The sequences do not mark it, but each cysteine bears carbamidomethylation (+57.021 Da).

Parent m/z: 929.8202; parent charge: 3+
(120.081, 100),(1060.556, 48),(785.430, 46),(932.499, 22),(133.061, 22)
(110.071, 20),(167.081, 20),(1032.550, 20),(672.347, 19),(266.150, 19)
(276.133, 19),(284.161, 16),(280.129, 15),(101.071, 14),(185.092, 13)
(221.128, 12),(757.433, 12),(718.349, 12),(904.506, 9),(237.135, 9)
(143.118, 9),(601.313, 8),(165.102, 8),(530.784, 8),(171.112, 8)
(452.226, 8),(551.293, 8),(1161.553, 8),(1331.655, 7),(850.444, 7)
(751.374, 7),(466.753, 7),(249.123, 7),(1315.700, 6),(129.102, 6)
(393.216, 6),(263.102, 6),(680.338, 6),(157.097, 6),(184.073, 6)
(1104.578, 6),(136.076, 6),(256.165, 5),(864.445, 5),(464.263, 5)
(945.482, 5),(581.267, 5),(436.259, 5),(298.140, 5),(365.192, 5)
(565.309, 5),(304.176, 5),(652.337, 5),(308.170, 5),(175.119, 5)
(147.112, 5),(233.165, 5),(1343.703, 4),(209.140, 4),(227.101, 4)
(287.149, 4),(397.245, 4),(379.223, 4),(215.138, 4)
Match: FRAPEALFQPSVLGLESGGIHVTTFN
Confidence: 0.99
Alternative assignments: n/a
Mods: none
Elemental formula: C128H195N33O37
Calculated monoisotopic mass: 2786.4392 Da
Bond coverage: 13 of 25
From protein: Actin (act, P78711)
Protein positions: 255-280
Measured neutral mass: 2786.439 Da
Peptide ends: one end was not made by the enzyme
Stretches of unproven order: F1-R2, A3-E5, P10-V12, G14-L15, E16-S17, G18-I20, H21-T24
Peak annotations: 120.081 = F immonium, 1060.556 = b9, 785.430 = b7, 932.499 = b8, 133.061 = y1, 110.071 = H immonium, 167.081 = int. PS-H2O, 672.347 = b6, 266.150 = int. PSV-H2O, 276.133 = int. FQ, 284.161 = int. PSV, 280.129 = y2, 101.071 = Q immonium, 185.092 = int. PS, 221.128 = int. TF-CO, 757.433 = a7, 718.349 = y6, 904.506 = a8, 237.135 = int. HV, 143.118 = int. LG-CO, 601.313 = b5, 530.784 = b9²⁺, 171.112 = int. LG, 1161.553 = y11, 1331.655 = y13, 466.753 = b8²⁺, 249.123 = int. TF, 393.216 = b7²⁺, 263.102 = y2-NH3, 157.097 = int. PS-CO, 864.445 = y17²⁺, 945.482 = y9, 298.140 = int. APE, 365.192 = int. GGIH, 304.176 = b2, 308.170 = int. GIH, 1343.703 = b12, 209.140 = int. HV-CO, 227.101 = int. PE, 287.149 = b2-NH3, 397.245 = int. PSVL

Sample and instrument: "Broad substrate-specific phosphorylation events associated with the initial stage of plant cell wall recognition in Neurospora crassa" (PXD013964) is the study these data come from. Species sampled: Neurospora crassa. The peptides come from proteins digested with trypsin. Source instrument: Q Exactive.